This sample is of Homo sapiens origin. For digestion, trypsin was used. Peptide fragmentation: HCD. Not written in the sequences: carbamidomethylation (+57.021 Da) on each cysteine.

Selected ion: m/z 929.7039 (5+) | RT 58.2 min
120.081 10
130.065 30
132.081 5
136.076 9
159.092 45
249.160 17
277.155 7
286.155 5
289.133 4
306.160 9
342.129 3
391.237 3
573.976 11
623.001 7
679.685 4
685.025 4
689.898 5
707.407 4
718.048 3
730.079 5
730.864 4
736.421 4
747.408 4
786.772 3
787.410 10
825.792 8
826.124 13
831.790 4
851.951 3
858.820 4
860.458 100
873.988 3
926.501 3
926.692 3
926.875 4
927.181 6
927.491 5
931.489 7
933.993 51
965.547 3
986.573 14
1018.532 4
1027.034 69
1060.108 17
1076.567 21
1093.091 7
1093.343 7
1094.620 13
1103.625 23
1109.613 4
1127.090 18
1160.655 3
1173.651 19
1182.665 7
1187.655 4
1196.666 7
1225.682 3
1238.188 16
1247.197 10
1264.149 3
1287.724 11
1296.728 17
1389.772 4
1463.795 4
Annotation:
m/z 391.237: y3
m/z 689.898: y11++
m/z 747.408: y12++
m/z 860.458: y14++
m/z 573.976: y14+++
m/z 933.993: y15++
m/z 623.001: y15+++
m/z 1027.034: y16++
m/z 685.025: y16+++
m/z 1076.567: y17++
m/z 718.048: y17+++
m/z 1127.090: y18++
m/z 277.155: b2
m/z 986.573: b18++
m/z 1060.108: b19++
m/z 1103.625: b20++
m/z 1196.666: b21++
m/z 1247.197: b22++
m/z 831.790: b22+++
m/z 1296.728: b23++
m/z 1389.772: b24++
m/z 851.951: y14-NH3++
m/z 1173.651: b11-H2O
m/z 1094.620: b20-H2O++
m/z 1187.655: b21-H2O++
m/z 1238.188: b22-H2O++
m/z 1287.724: b23-H2O++
m/z 249.160: a2
m/z 286.155: int. VW
m/z 342.129: int. PED
m/z 120.081: imm(F)
m/z 136.076: imm(Y)
m/z 159.092: imm(W)
Call: YLGSWATGKVKGRVIEILFSWTVWFPEDIKIRDAYQMLK
Estimated confidence: 0.90
Backbone bonds with an ion: 12 of 38; Taxon: Homo sapiens; Observed mass: 4643.483 Da; Order taken from the database: Y1-L2, G3-L18, P26-E27, I29-Q36, M37-K39